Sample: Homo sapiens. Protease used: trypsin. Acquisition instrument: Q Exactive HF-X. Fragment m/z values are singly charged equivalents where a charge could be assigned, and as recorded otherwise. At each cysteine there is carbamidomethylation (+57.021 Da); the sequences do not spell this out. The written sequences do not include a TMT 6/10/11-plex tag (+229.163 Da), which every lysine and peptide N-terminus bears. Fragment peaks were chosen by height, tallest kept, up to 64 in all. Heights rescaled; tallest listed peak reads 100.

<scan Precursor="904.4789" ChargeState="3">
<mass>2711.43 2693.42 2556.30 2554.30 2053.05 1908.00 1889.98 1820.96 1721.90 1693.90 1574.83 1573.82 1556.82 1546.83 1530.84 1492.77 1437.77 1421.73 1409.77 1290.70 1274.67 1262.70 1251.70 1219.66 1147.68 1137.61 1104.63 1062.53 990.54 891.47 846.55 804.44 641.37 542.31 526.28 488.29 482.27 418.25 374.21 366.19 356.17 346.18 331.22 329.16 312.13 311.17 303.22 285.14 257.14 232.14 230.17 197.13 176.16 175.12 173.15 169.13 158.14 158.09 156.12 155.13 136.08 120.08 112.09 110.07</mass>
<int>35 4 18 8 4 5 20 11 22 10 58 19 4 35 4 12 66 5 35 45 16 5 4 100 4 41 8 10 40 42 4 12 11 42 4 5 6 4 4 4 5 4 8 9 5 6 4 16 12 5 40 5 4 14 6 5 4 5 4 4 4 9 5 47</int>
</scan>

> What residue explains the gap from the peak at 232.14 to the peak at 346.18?
A gap of 114.04 fits asparagine (N), residue mass 114.04.

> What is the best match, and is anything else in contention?
TSAKEEDAFHFVSYVPVNGR (firm, 99%)

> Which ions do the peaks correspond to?
175.12 y1
232.14 y2
346.18 y3
542.31 y5
641.37 y6
804.44 y7
891.47 y8
990.54 y9
1137.61 y10
1274.67 y11
1421.73 y12
1492.77 y13
331.22 b1
418.25 b2
846.55 b4
488.29 b5^2+
1104.63 b6
1219.66 b7
1290.70 b8
1437.77 b9
1574.83 b10
1721.90 b11
1820.96 b12
1908.00 b13
158.09 y1-NH3
329.16 y3-NH3
1556.82 b10-H2O
1889.98 b13-H2O
2053.05 b14-H2O
303.22 a1
1262.70 a8
1409.77 a9
1546.83 a10
1693.90 a11
2711.43 parent
169.13 VP-CO internal
197.13 VP internal
257.14 FH-CO internal
285.14 FH internal
311.17 PVN internal
356.17 AFH internal
110.07 imm. H
112.09 imm. R-NH3
120.08 imm. F
136.08 imm. Y
230.17 tag ion

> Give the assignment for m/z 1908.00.
At m/z 1908.00: b13, corresponding to the first 13 residues (TSAKEEDAFHFVS), charge 1+.

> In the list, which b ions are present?
b1, b2, b4, b5, b6, b7, b8, b9, b10, b11, b12 and b13.